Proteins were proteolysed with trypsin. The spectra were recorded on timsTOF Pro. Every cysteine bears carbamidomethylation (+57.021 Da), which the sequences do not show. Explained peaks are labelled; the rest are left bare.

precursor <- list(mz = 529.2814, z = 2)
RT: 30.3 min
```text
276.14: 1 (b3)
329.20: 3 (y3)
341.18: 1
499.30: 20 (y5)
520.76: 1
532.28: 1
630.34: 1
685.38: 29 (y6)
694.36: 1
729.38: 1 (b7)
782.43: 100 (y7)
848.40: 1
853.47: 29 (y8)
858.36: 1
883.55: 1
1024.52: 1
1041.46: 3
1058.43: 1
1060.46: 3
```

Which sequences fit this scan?
GFAPWGIGPR
Assignment confidence: secure, 99%

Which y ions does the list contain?
y3, y5, y6, y7 and y8.